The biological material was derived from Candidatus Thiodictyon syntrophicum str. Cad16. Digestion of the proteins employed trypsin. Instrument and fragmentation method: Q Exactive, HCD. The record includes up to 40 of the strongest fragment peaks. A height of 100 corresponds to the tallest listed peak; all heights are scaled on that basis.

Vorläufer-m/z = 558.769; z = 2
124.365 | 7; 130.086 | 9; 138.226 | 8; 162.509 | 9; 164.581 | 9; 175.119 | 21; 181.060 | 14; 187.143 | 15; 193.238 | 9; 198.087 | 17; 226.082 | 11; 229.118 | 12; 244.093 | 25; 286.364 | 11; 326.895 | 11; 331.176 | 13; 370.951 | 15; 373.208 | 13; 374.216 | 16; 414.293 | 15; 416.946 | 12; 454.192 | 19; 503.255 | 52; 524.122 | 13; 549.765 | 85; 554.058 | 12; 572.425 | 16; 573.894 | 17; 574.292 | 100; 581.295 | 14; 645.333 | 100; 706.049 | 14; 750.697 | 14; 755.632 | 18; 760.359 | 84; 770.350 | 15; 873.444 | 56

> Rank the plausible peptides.
QDLDAAEQAR
Confidence in the match: firm, 99%

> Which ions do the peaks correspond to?
175.119,y1
226.082,b2-H2O
229.118,int(DL)
244.093,b2
374.216,y3
454.192,b4-H2O
503.255,y4
549.765,p-H2O++
574.292,y5
645.333,y6
760.359,y7
873.444,y8